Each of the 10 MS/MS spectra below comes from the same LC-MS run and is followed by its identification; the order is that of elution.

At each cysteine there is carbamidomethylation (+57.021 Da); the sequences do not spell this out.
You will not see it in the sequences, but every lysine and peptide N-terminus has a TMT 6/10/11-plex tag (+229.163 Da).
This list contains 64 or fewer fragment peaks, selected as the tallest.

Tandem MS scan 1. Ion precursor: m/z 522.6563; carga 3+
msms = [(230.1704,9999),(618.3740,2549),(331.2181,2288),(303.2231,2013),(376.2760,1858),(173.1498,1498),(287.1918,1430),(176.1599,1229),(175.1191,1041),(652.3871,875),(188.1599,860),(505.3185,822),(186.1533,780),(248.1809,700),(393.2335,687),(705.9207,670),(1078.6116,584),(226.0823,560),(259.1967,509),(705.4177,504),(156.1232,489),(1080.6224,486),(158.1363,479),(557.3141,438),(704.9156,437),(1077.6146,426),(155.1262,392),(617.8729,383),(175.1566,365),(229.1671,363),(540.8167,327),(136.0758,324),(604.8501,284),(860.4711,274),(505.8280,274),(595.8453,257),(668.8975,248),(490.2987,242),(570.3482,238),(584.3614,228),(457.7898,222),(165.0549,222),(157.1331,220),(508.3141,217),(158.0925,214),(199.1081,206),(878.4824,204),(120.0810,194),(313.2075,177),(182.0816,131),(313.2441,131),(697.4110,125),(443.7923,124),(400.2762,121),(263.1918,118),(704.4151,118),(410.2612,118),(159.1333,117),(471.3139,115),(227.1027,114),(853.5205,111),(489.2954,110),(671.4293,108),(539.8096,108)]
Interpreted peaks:
ion	m/z
cleaved tag	230.17
y6++	618.37
b1+	331.22
a1+	303.22
y1+	376.28
y3+	652.39
y2+	505.32
b3+	557.31
internal PEKFE	860.47
b6++	595.85
internal PEK	584.36
b4++	457.79
immonium F	120.08
a2+	400.28
b2-H2O+	410.26
Assignment: TPEKFEK 0.98
Modifications: only the fixed ones
Calculated mass: 1564.9433 Da
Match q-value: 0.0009

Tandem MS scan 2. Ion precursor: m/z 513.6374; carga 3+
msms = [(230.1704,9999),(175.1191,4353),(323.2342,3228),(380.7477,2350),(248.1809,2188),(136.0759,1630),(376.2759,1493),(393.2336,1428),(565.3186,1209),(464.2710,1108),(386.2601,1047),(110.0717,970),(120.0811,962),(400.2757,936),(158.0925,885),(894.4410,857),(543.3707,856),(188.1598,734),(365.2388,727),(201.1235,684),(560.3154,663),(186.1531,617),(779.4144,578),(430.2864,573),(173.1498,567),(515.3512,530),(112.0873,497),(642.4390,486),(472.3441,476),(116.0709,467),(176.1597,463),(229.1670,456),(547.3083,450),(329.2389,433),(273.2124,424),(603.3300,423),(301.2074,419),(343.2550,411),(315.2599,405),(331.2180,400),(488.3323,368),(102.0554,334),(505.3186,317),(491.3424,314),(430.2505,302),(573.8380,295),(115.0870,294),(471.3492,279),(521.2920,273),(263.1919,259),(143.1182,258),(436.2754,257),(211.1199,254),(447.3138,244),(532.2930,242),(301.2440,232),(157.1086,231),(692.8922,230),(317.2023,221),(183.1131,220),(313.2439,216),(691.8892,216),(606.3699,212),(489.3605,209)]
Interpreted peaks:
ion	m/z
cleaved tag	230.17
y1+	175.12
y3++	323.23
y4++	380.75
immonium Y	136.08
b1+	393.23
b3+	565.32
b2+	464.27
y1-NH3+	158.09
b6+	894.44
a1+	365.24
b5+	779.41
y2-NH3+	515.35
immonium R-NH3	112.09
b3-H2O+	547.31
y8++	573.84
a2+	436.28
y1-H2O+	157.11
Assignment: YATVDDIKR 0.99
Modifications: only the fixed ones
Calculated mass: 1537.8870 Da
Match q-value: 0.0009

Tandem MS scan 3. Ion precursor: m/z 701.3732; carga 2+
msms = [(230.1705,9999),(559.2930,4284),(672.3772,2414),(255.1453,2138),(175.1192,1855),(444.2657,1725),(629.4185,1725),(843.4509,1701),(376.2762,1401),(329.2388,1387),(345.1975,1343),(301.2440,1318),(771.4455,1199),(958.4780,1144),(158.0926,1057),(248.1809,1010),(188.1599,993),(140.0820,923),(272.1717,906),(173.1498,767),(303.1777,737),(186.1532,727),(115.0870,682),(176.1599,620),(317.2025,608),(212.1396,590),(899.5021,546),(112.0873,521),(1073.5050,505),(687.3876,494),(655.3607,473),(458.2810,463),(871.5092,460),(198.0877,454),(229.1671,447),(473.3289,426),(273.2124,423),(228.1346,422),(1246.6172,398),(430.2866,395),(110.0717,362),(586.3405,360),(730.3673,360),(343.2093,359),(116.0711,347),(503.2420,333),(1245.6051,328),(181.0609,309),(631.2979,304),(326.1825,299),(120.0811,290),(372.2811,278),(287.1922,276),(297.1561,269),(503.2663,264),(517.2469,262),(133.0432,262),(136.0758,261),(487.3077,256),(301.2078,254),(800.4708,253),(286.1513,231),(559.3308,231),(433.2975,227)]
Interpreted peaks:
ion	m/z
cleaved tag	230.17
b3+	559.29
b4+	672.38
y2-NH3+	255.15
y1+	175.12
b2+	444.27
y7+	843.45
b1+	329.24
a1+	301.24
b5+	771.45
y8+	958.48
y1-NH3+	158.09
y2+	272.17
b6+	899.50
immonium R-NH3	112.09
y9+	1073.51
a6+	871.51
internal VQ	228.13
y6+	730.37
y3+	343.21
y4+	503.24
y5+	631.30
y3-NH3+	326.18
immonium C(cam)	133.04
Assignment: VDDIVQCAPR 0.99
Modifications: only the fixed ones
Calculated mass: 1400.7285 Da
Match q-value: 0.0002

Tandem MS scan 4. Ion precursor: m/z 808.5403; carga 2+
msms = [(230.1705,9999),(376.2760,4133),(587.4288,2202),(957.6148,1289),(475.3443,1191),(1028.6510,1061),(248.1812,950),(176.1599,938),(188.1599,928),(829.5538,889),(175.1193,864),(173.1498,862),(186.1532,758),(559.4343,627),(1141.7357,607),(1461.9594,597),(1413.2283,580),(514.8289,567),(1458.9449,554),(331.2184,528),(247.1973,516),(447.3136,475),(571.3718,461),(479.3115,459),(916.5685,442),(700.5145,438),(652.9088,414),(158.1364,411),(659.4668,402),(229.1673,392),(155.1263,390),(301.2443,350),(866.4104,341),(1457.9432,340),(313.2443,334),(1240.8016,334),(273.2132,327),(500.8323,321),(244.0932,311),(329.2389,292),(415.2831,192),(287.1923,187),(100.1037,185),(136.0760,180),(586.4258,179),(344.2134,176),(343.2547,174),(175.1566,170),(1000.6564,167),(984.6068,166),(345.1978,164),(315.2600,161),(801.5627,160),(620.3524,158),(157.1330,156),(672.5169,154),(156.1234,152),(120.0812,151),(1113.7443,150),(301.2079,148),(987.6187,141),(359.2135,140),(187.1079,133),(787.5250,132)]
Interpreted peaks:
ion	m/z
cleaved tag	230.17
y1+	376.28
b1+	587.43
b4+	957.61
y2+	475.34
b5+	1028.65
b3+	829.55
a1+	559.43
b6+	1141.74
b5++	514.83
b6++	571.37
b4++	479.31
y6+	916.57
b2+	700.51
y4+	659.47
b7+	1240.80
a5+	1000.66
a3+	801.56
a2+	672.52
a6+	1113.74
y5+	787.53
Assignment: KLEQALVK 0.99
Modifications: only the fixed ones
Calculated mass: 1615.0641 Da
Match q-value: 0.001

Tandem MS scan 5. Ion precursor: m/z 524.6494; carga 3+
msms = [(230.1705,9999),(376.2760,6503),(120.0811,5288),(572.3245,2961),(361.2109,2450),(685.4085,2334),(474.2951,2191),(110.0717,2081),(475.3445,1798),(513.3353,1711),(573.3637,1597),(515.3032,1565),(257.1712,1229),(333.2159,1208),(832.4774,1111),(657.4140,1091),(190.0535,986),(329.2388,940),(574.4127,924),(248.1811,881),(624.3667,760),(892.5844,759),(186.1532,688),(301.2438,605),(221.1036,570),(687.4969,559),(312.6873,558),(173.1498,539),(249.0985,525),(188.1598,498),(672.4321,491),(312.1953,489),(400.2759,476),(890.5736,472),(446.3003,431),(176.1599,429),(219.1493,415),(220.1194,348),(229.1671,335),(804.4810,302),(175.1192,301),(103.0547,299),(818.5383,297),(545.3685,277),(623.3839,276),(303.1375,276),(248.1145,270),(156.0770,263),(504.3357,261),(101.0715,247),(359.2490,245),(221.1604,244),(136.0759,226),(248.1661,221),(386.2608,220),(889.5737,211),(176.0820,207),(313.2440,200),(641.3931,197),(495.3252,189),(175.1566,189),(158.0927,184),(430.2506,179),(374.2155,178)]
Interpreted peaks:
ion	m/z
cleaved tag	230.17
y1+	376.28
immonium F	120.08
b4+	572.32
b5+	685.41
immonium H	110.07
y2+	513.34
b3+	515.30
y2++	257.17
b6+	832.48
a5+	657.41
b1+	329.24
y3-NH3+	624.37
a1+	301.24
y3-NH3++	312.69
b2+	400.28
a6+	804.48
y3-H2O+	623.38
immonium Q	101.07
y1-NH3+	359.25
y3+	641.39
y2-H2O+	495.33
Assignment: VADGLFVQHK 0.99
Modifications: only the fixed ones
Calculated mass: 1570.9237 Da
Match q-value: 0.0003

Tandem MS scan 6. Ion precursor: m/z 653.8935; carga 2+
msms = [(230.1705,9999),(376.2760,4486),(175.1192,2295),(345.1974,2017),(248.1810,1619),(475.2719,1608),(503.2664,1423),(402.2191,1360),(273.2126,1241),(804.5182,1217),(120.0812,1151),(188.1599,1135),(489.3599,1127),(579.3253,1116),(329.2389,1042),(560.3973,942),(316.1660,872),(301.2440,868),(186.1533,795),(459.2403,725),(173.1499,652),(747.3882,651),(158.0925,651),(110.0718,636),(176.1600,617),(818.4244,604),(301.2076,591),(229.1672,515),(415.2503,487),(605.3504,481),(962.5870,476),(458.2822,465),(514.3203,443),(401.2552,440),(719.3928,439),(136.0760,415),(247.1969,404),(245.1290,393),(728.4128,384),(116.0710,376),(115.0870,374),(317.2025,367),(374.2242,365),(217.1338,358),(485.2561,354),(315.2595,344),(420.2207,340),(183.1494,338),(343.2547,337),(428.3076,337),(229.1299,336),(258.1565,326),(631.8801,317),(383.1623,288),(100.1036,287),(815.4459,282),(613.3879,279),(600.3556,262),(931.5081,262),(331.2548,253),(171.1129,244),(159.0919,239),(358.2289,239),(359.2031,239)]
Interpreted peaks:
ion	m/z
cleaved tag	230.17
y1+	376.28
b1+	345.20
a3+	475.27
b3+	503.27
b2+	402.22
y5+	804.52
immonium F	120.08
y2+	489.36
y3+	560.40
internal PFA	316.17
b5+	747.39
b6+	818.42
y7+	962.59
a5+	719.39
a1+	317.20
a2+	374.22
b3-H2O+	485.26
b7+	931.51
Assignment: DGTPFAIK 0.99
Modifications: only the fixed ones
Calculated mass: 1305.7698 Da
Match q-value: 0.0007
Apparently also in the isolation window: ANVVDSFVAR/2 at m/z 653.87, with y1+ 175.12, b2+ 415.25, b3+ 514.32, y5+ 579.33, b4+ 613.39, b5+ 728.41, b6+ 815.45

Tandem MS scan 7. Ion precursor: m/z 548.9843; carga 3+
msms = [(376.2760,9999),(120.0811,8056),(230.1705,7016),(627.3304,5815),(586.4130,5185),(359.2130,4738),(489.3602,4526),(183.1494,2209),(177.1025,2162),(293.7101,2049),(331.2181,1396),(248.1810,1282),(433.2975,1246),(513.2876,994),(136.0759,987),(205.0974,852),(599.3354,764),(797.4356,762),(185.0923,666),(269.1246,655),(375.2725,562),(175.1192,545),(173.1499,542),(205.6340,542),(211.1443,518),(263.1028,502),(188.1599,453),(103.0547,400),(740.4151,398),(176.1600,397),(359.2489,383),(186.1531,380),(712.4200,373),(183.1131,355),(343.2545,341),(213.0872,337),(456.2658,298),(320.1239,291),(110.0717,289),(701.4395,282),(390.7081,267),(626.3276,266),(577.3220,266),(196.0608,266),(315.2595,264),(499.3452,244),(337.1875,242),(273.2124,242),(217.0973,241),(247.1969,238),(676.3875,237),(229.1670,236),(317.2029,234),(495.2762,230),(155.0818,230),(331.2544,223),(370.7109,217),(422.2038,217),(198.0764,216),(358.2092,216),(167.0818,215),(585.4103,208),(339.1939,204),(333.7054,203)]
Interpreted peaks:
ion	m/z
y1+	376.28
immonium F	120.08
cleaved tag	230.17
b4+	627.33
y3+	586.41
b1+	359.21
y2+	489.36
internal PL-CO	183.15
internal GF-CO	177.10
y3++	293.71
a1+	331.22
b3+	513.29
internal GF	205.10
a4+	599.34
b6+	797.44
internal DP-CO	185.09
internal PGN	269.12
internal PL	211.14
internal FD	263.10
b5+	740.42
y1-NH3+	359.25
a5+	712.42
internal DP	213.09
b2+	456.27
internal GFD	320.12
y4+	701.44
b3-H2O+	495.28
internal PG	155.08
Assignment: EPGNLGFDPLK 0.99
Modifications: only the fixed ones
Calculated mass: 1643.9289 Da
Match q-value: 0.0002

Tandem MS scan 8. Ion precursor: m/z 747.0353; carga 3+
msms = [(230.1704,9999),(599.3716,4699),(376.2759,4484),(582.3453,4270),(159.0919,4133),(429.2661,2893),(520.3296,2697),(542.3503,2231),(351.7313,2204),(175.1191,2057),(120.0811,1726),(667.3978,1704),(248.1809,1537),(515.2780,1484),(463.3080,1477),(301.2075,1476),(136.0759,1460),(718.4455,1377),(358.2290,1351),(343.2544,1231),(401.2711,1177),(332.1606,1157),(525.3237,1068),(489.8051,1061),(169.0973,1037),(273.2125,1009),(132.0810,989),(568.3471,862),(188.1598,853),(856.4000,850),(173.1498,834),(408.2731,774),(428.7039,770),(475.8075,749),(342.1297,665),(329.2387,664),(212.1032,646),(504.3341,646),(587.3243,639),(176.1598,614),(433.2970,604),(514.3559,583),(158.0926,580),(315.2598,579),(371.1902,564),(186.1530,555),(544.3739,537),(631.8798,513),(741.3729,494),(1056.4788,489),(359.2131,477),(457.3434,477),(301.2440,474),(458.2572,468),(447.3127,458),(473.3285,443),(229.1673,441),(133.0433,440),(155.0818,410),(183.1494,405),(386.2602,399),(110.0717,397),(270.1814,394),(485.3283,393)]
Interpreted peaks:
ion	m/z
cleaved tag	230.17
y1+	376.28
immonium W	159.09
y3+	520.33
immonium F	120.08
y4+	667.40
b4+	515.28
y2+	463.31
b7+	856.40
internal PED	342.13
internal GGP	212.10
b6+	741.37
b9+	1056.48
b3+	458.26
immonium C(cam)	133.04
Assignment: NGGGPEDAECWAVFGSK 0.99
Modifications: only the fixed ones
Calculated mass: 2238.0781 Da
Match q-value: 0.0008
Source protein: Rhodanese domain-containing protein (EMIHUDRAFT_436846, R1E040)

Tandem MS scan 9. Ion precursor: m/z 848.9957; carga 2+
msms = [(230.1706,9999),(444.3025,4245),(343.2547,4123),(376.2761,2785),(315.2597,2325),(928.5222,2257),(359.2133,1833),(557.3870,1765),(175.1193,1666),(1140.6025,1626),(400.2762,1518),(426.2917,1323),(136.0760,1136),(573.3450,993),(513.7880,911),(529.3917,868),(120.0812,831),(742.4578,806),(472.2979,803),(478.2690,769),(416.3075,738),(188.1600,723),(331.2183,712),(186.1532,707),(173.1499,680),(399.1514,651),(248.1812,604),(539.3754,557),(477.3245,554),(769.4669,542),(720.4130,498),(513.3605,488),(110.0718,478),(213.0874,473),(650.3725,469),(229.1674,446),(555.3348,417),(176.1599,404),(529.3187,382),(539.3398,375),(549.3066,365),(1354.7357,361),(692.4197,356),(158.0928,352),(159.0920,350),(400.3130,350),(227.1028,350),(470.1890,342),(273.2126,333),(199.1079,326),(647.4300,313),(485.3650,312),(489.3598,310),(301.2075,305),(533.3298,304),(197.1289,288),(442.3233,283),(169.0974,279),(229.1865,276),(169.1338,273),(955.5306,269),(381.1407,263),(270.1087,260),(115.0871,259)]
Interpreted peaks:
ion	m/z
cleaved tag	230.17
b2+	444.30
b1+	343.25
a1+	315.26
y10+	928.52
b3+	557.39
y1+	175.12
y12+	1140.60
b2-H2O+	426.29
a3+	529.39
y8+	742.46
a2+	416.31
internal PDGE	399.15
b3-H2O+	539.38
b5+	769.47
y14+	1354.74
y1-NH3+	158.09
internal PDGEA	470.19
b7+	955.53
internal PDG	270.11
Assignment: LTIPDGEAAAAALVR 0.90
Modifications: only the fixed ones
Calculated mass: 1695.9722 Da
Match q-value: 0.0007

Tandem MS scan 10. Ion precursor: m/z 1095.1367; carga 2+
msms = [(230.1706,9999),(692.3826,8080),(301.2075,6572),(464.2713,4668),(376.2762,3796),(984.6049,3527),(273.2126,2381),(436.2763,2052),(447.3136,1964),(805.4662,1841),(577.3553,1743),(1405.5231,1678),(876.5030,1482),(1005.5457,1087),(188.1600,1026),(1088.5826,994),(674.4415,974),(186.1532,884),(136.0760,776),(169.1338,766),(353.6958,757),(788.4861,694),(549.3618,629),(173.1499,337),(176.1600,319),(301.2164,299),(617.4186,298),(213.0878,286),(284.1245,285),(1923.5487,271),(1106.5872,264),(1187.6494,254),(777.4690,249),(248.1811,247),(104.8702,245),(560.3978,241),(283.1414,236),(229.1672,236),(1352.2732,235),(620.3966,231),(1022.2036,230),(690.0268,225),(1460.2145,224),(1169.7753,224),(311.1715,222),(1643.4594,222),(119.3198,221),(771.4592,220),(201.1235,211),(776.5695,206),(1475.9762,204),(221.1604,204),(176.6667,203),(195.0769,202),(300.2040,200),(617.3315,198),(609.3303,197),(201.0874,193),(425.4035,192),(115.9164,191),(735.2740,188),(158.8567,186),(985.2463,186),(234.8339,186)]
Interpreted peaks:
ion	m/z
cleaved tag	230.17
b4+	692.38
b1+	301.21
b2+	464.27
y1+	376.28
y8+	984.60
a1+	273.21
a2+	436.28
y2+	447.31
b5+	805.47
b3+	577.36
b6+	876.50
b7+	1005.55
b8-H2O+	1088.58
y5+	674.44
immonium Y	136.08
y6+	788.49
a3+	549.36
y4+	617.42
b8+	1106.59
b9-H2O+	1187.65
a5+	777.47
y3+	560.40
internal PVN	311.17
y6-NH3+	771.46
internal TV	201.12
internal AE	201.09
Assignment: AYIDIAETVPVNGGLAK 0.99
Modifications: only the fixed ones
Calculated mass: 2188.2509 Da
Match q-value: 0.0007

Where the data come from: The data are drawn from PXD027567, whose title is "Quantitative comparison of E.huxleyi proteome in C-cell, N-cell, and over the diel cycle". The sample originates from Emiliania huxleyi. Protease for the digest: trypsin. Setup: Q Exactive HF, HCD.